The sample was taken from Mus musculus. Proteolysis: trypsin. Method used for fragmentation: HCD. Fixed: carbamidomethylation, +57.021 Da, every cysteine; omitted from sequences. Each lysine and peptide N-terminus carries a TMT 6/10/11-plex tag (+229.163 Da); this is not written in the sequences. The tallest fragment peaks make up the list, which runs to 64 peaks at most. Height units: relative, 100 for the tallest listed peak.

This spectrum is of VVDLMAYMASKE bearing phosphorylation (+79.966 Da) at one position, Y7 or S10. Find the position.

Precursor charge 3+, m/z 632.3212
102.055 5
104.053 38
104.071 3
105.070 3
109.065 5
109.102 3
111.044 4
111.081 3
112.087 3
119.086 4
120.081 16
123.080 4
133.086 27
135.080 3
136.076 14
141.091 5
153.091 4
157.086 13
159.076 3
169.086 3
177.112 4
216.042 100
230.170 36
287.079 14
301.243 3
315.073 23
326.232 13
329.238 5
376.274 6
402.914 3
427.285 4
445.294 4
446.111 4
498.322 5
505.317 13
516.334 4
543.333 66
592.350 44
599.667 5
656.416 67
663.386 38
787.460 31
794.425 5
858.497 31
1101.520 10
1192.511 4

The site that agrees with y3 at 592.350, y4 at 663.386 and b7 at 1101.520 is Y7 and not S10. The modification resides on Y7; written in full, VVDLMAY[+79.9663]MASKE.

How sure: 0.99
Identified fragments: 102.055 immonium E, 104.053 immonium M, 136.076 immonium Y, 159.076 internal AS, 216.042 immonium Y(ph), 230.170 cleaved tag, 287.079 internal AY[+79.9663]-CO, 301.243 a1, 315.073 internal AY[+79.9663], 329.238 b1, 427.285 internal SK-H2O, 445.294 internal SK, 446.111 internal MAY[+79.9663], 498.322 internal ASK-H2O, 505.317 y2, 516.334 internal ASK, 543.333 b3, 592.350 y3, 656.416 b4, 663.386 y4, 787.460 b5, 794.425 y5, 858.497 b6, 1101.520 b7